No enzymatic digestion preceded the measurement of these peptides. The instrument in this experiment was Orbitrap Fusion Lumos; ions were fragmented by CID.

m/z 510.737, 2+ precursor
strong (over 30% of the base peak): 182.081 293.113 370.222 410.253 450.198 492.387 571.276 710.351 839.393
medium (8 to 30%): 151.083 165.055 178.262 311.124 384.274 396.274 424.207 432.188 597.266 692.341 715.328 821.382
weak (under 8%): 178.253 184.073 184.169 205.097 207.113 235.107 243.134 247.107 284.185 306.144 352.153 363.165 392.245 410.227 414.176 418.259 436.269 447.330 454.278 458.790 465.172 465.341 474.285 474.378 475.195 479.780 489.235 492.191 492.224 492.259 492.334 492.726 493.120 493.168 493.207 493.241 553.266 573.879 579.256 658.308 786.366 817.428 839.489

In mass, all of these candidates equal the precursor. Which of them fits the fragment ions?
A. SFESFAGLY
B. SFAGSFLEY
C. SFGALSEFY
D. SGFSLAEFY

B, which is SFAGSFLEY.

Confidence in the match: confident, 99%
Fragment annotation:
182.081,y1
207.113,a2
235.107,b2
243.134,internal LE
293.113,y2-H2O
306.144,b3
311.124,y2
363.165,b4
424.207,y3
432.188,b5-H2O
450.198,b5
553.266,y4-H2O
571.276,y4
579.256,b6-H2O
597.266,b6
658.308,y5
692.341,b7-H2O
710.351,b7
715.328,y6
786.366,y7
821.382,b8-H2O
839.393,b8